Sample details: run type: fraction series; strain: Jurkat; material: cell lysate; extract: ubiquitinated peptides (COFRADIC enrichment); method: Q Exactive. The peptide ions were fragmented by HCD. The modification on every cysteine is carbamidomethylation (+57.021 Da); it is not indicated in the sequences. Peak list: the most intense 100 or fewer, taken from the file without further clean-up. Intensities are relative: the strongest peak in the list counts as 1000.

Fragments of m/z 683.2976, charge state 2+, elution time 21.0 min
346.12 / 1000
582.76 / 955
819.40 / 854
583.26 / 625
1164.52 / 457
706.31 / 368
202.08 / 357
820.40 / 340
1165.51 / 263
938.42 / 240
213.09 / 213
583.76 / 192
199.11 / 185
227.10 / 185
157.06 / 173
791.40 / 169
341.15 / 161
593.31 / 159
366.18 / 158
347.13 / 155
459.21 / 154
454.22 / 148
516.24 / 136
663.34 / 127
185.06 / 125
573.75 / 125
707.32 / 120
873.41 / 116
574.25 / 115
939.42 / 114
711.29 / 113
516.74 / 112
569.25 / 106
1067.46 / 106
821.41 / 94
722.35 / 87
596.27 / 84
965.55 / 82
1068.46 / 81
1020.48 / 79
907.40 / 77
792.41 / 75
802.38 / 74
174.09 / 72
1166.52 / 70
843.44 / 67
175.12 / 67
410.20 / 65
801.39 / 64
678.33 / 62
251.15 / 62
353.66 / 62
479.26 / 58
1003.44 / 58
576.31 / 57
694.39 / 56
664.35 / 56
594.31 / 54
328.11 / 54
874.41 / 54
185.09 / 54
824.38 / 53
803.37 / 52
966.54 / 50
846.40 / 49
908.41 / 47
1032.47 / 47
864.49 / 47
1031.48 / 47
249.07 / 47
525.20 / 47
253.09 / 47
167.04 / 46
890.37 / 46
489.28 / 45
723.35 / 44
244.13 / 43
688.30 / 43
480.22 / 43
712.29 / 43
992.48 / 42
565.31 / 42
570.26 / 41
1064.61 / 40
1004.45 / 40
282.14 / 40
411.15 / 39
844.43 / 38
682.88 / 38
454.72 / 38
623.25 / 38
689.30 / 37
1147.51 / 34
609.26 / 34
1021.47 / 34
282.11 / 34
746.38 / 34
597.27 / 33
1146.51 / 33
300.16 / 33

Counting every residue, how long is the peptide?
Number of residues: 12.

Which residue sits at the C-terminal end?
Aspartate [D].

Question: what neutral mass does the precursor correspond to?
Mass (neutral) 1364.581 Da, computed as (m/z − 1.00728) × 2.

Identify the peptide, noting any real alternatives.
SNPENLDHLPDD 0.99

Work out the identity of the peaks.
174.09 → a2
185.06 → b2-NH3
185.09 → internal-PD-CO
199.11 → internal-PE-CO
202.08 → b2
213.09 → internal-PD
227.10 → internal-PE
249.07 → y2
251.15 → internal-HL
253.09 → internal-DH
282.11 → b3-NH3
328.11 → y3-H2O
341.15 → internal-NPE
346.12 → y3
347.13 → y3 isotope
366.18 → internal-LDH
411.15 → b4-NH3
459.21 → y4
479.26 → internal-LDHL
480.22 → internal-NLDH
525.20 → b5-NH3
569.25 → internal-PENLD
570.26 → internal-PENLD isotope
573.75 → y10-H2O²⁺
574.25 → y10-H2O²⁺ isotope
582.76 → y10²⁺
583.26 → y10²⁺ isotope
583.76 → y10²⁺ 2nd isotope
596.27 → y5
597.27 → y5 isotope
706.31 → internal-PENLDH
707.32 → internal-PENLDH isotope
711.29 → y6
712.29 → y6 isotope
824.38 → y7
890.37 → b8-NH3
938.42 → y8
939.42 → y8 isotope
992.48 → a9
1003.44 → b9-NH3
1004.45 → b9-NH3 isotope
1020.48 → b9
1067.46 → y9
1068.46 → y9 isotope
1146.51 → y10-H2O
1147.51 → y10-H2O isotope
1164.52 → y10